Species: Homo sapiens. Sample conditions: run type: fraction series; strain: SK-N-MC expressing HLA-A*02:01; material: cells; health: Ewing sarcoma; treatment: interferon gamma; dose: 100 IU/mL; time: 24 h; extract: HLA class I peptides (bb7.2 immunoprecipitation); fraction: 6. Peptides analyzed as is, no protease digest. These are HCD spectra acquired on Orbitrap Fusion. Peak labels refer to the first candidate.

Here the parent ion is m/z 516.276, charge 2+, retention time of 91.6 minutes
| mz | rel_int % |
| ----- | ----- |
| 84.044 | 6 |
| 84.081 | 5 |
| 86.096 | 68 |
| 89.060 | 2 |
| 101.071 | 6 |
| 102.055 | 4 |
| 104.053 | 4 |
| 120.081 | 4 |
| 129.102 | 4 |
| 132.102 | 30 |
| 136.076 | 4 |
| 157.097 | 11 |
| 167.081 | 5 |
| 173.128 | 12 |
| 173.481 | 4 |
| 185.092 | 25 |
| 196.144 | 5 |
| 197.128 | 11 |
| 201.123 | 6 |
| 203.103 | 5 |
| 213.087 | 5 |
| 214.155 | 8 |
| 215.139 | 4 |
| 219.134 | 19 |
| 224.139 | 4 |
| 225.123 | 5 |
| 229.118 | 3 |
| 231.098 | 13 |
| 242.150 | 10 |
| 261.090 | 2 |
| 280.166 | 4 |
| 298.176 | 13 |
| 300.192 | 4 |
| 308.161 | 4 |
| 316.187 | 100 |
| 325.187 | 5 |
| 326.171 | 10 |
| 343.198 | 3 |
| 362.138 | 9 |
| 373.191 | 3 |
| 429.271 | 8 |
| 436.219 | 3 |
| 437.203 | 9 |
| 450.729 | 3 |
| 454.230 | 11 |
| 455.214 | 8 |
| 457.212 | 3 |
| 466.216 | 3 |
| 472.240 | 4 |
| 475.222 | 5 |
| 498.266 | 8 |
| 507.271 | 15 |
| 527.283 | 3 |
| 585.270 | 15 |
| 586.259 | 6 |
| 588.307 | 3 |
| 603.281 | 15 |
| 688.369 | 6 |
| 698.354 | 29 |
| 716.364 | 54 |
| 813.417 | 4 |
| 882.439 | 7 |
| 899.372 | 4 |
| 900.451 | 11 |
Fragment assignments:
* 132.102 = y1
* 219.134 = y2
* 316.187 = y3
* 429.271 = y4
* 242.150 = b2
* 343.198 = b3
* 472.240 = b4
* 603.281 = b5
* 716.364 = b6
* 813.417 = b7
* 900.451 = b8
* 201.123 = y2-H2O
* 298.176 = y3-H2O
* 224.139 = b2-H2O
* 225.123 = b2-NH3
* 325.187 = b3-H2O
* 326.171 = b3-NH3
* 454.230 = b4-H2O
* 455.214 = b4-NH3
* 585.270 = b5-H2O
* 586.259 = b5-NH3
* 698.354 = b6-H2O
* 882.439 = b8-H2O
* 101.071 = a1
* 214.155 = a2
* 688.369 = a6
* 507.271 = prec-H2O(2+)
* 157.097 = internal PS-CO
* 167.081 = internal PS-H2O
* 185.092 = internal PS
* 197.128 = internal LT-H2O
* 203.103 = internal TE-CO
* 213.087 = internal TE-H2O
* 215.139 = internal LT
* 231.098 = internal TE
* 261.090 = internal EM
* 362.138 = internal TEM
* 475.222 = internal LTEM
* 84.044 = imm E-H2O
* 86.096 = imm L/I
* 102.055 = imm E
* 104.053 = imm M
Interpretation: QLTEMLPSI
Conf.: 99%
Modifications: none
Molecular formula: C45H78N10O15S
Calculated monoisotopic mass: 1030.5369 Da
Protein: Transcription factor BTF3 (BTF3, P20290)
Residues: 142-150
Taxon: Homo sapiens
Observed mass: 1030.537 Da
Order not fixed by the main ion series: Q1-L2